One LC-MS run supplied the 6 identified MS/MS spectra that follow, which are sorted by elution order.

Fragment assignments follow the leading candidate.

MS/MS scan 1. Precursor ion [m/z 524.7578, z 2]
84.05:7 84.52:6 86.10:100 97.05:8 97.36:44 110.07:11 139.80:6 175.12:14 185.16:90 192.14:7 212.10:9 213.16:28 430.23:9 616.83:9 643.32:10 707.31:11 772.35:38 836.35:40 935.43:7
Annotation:
86.10	L/I immonium
185.16	a2
836.35	y7
213.16	b2
175.12	y1
707.31	y6
643.32	y6-64
935.43	y8
84.05	E-18 immonium
Assignment: IVEQM[Oxidation]DAAR [confident]
Molecular formula: C42H73N13O16S | Backbone bonds with an ion: 4 of 8

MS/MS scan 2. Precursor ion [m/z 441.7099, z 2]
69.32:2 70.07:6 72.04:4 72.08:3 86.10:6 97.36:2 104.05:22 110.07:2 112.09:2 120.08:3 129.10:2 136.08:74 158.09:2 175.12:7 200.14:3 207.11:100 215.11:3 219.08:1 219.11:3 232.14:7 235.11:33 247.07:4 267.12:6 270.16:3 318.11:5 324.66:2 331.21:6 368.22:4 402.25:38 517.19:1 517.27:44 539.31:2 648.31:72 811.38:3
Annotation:
207.11	a2
136.08	Y immonium
648.31	y6
517.27	y5
402.25	y4
235.11	b2
104.05	M immonium
232.14	y2
175.12	y1
331.21	y3
318.11	MDA internal
247.07	MD internal
72.08	V immonium
215.11	y2-17
811.38	y7
158.09	y1-17
324.66	y6(2+)
112.09	R-17 immonium
219.08	MD-28 internal
Assignment: AYMDAVGR [confident]
Molecular formula: C37H59N11O12S | Backbone bonds with an ion: 7 of 7

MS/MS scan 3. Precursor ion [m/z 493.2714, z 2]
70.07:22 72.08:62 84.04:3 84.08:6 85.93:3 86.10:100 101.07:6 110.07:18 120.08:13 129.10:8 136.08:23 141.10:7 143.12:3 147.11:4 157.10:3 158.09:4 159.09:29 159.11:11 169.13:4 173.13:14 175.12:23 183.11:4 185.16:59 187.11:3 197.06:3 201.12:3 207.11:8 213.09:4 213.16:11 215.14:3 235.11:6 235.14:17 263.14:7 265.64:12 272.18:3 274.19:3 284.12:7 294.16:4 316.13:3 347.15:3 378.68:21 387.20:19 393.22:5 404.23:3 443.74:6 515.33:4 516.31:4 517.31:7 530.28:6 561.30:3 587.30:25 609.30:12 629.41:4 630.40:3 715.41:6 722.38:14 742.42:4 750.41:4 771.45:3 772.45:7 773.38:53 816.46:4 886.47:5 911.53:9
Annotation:
86.10	L/I immonium
72.08	V immonium
185.16	a2
773.38	y6
159.09	W immonium
587.30	y5
175.12	y1
378.68	y6-17(2+)
387.20	y6(2+)
110.07	H immonium
120.08	F immonium
265.64	y4(2+)
213.16	b2
530.28	y4
443.74	y7(2+)
393.22	y3
886.47	y7
294.16	y5(2+)
158.09	y1-17
Assignment: VIWGHAFR [confident]
Molecular formula: C48H68N14O9 | Backbone bonds with an ion: 6 of 7

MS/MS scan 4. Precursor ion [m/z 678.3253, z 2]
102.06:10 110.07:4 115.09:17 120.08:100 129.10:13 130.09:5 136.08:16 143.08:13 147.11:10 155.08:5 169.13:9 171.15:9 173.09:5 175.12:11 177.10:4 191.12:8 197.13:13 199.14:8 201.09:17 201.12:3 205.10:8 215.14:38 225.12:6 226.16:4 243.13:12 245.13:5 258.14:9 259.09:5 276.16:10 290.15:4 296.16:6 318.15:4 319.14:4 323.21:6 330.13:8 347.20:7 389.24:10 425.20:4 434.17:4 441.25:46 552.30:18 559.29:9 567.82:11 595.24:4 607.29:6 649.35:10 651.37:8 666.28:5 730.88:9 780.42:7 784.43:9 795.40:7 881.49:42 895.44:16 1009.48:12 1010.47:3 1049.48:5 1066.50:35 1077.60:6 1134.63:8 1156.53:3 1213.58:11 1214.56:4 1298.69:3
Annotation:
120.08	F immonium
215.14	IE-28 internal
1066.50	y9
552.30	y4
115.09	a2
895.44	y7
136.08	Y immonium
129.10	y1-18
143.08	b2
243.13	IE internal
1009.48	y8
1213.58	y10
389.24	y3
102.06	E immonium
147.11	y1
276.16	y2
258.14	y2-18
205.10	FG internal
651.37	y5
780.42	y6
607.29	y10(2+)
225.12	IE-18 internal
1049.48	y9-17
130.09	y1-17
434.17	FGND internal
177.10	FG-28 internal
319.14	FGN internal
290.15	b3
Assignment: AAFGNDEVYIEK [confident]
Molecular formula: C61H90N14O21 | Backbone bonds with an ion: 10 of 11

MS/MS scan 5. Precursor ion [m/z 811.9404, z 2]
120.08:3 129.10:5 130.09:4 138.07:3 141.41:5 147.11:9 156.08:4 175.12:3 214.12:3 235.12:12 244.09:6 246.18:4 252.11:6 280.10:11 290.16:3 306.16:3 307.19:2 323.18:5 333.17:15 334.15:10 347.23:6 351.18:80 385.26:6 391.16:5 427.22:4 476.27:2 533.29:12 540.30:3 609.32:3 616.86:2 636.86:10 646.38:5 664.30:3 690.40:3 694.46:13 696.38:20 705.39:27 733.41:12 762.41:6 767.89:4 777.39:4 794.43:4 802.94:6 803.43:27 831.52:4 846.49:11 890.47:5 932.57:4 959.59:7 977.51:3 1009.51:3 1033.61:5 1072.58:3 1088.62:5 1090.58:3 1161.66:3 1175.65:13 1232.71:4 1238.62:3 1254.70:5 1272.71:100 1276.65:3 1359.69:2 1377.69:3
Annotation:
1272.71	y12
351.18	b3
803.43	precursor-17(2+)
705.39	y13(2+)
696.38	y13-18(2+)
333.17	b3-18
1175.65	y11
533.29	y5
235.12	HP internal
733.41	y7
846.49	y8
334.15	b3-17
636.86	y12(2+)
147.11	y1
959.59	y9
762.41	y14(2+)
802.94	precursor-18(2+)
347.23	y3
252.11	NH internal
1254.70	y12-18
646.38	y6
890.47	b8
129.10	y1-18
323.18	a3
1088.62	y10
777.39	b7
246.18	y2
130.09	y1-17
427.22	PSEI internal
977.51	b9
664.30	b6
1090.58	b10
1072.58	b10-18
540.30	PSEIL internal
214.12	b2
1276.65	b12
476.27	y4
1359.69	b13-18
Assignment: VNHPSEILSIGETVK [confident]
Molecular formula: C71H119N19O24 | Backbone bonds with an ion: 14 of 14

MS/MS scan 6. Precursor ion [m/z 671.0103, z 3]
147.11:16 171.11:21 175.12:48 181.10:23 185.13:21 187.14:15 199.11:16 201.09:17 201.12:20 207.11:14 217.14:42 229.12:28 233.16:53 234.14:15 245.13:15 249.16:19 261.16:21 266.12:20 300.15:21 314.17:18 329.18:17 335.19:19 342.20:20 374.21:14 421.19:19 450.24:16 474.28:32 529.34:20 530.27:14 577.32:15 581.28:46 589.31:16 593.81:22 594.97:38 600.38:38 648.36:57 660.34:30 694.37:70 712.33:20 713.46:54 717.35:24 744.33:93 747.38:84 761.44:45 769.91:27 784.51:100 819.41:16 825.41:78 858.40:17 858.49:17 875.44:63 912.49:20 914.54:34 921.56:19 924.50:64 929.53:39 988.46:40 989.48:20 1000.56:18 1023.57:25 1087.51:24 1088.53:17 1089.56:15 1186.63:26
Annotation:
744.33	b6
924.50	y8
648.36	y6
761.44	y7
988.46	b8
1023.57	y9
1087.51	b9
421.19	b7(2+)
335.19	y3
314.17	IAE internal
147.11	y1
577.32	y5
234.14	y2
Assignment: EHISNYPFVYIAEITSK [confident]
Molecular formula: C94H139N21O28 | Backbone bonds with an ion: 10 of 16
Apparently also in the isolation window: AGHIAMLMPTLQSADLWR (3+), giving y1 175.12, b3 266.12, b5 450.24, y3 474.28, b6 581.28, y4 589.31, y5 660.34, b7 694.37, y6 747.38, b8 825.41, y7 875.44, y9 1089.56

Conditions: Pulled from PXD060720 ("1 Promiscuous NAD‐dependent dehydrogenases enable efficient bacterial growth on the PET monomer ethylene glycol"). Sample from Paracoccus denitrificans SD1. Sample details: material: cells. For digestion, trypsin was used. MS/MS on Orbitrap Exploris 480, fragmentation by HCD.